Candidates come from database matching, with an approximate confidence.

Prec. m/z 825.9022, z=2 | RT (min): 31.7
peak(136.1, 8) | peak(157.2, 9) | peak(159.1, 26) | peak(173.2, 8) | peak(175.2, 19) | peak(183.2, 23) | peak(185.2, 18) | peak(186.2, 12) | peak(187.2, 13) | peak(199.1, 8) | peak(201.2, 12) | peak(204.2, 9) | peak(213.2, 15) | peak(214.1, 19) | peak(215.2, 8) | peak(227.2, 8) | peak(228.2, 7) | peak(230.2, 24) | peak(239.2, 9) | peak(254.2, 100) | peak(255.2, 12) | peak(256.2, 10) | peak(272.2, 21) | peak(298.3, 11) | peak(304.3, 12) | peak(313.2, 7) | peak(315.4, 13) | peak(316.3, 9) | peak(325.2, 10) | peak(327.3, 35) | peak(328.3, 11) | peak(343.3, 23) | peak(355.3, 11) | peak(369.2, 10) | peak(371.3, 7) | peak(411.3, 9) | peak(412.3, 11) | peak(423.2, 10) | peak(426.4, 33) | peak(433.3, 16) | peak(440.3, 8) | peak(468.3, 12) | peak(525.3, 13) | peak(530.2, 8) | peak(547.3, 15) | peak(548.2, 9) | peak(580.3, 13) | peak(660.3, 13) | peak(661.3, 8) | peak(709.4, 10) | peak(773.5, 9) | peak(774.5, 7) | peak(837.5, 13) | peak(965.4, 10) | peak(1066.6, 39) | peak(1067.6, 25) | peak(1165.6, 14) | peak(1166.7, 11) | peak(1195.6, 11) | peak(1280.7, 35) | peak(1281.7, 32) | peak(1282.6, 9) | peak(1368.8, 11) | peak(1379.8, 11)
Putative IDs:
1) GTLVDVTQQEFEER 0.99
Molecular formula: C70H111N19O27; Monoisotopic mass: 1649.7897 Da; Matched intensity: 47%; Bonds covered: 12 of 13; Organism: Apis mellifera; Measured neutral mass: 1649.790 Da; Residues the ladder does not order: G1-T2
Fragment ions:
peak(136.1, 8) (none) | peak(157.2, 9) (y1-H2O) | peak(159.1, 26) (b2) | peak(173.2, 8) (none) | peak(175.2, 19) (y1) | peak(183.2, 23) (none) | peak(185.2, 18) (none) | peak(186.2, 12) (none) | peak(187.2, 13) (none) | peak(199.1, 8) (none) | peak(201.2, 12) (none) | peak(204.2, 9) (none) | peak(213.2, 15) (none) | peak(214.1, 19) (none) | peak(215.2, 8) (none) | peak(227.2, 8) (none) | peak(228.2, 7) (none) | peak(230.2, 24) (none) | peak(239.2, 9) (none) | peak(254.2, 100) (b3-H2O) | peak(255.2, 12) (none) | peak(256.2, 10) (none) | peak(272.2, 21) (b3) | peak(298.3, 11) (none) | peak(304.3, 12) (y2) | peak(313.2, 7) (none) | peak(315.4, 13) (none) | peak(316.3, 9) (none) | peak(325.2, 10) (none) | peak(327.3, 35) (none) | peak(328.3, 11) (none) | peak(343.3, 23) (a4) | peak(355.3, 11) (none) | peak(369.2, 10) (none) | peak(371.3, 7) (b4) | peak(411.3, 9) (none) | peak(412.3, 11) (none) | peak(423.2, 10) (none) | peak(426.4, 33) (none) | peak(433.3, 16) (y3) | peak(440.3, 8) (none) | peak(468.3, 12) (b5-H2O) | peak(525.3, 13) (none) | peak(530.2, 8) (none) | peak(547.3, 15) (none) | peak(548.2, 9) (none) | peak(580.3, 13) (y4) | peak(660.3, 13) (none) | peak(661.3, 8) (none) | peak(709.4, 10) (y5) | peak(773.5, 9) (none) | peak(774.5, 7) (none) | peak(837.5, 13) (y6) | peak(965.4, 10) (y7) | peak(1066.6, 39) (y8) | peak(1067.6, 25) (y8 iso1) | peak(1165.6, 14) (y9) | peak(1166.7, 11) (y9 iso1) | peak(1195.6, 11) (none) | peak(1280.7, 35) (y10) | peak(1281.7, 32) (y10 iso1) | peak(1282.6, 9) (none) | peak(1368.8, 11) (none) | peak(1379.8, 11) (y11)

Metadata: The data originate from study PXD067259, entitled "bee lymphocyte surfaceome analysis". Derived from Apis mellifera. Protein digestion was performed with trypsin. Which instrument and fragmentation? Orbitrap Exploris 240 and HCD. Fragment m/z values are accurate only to about 0.5.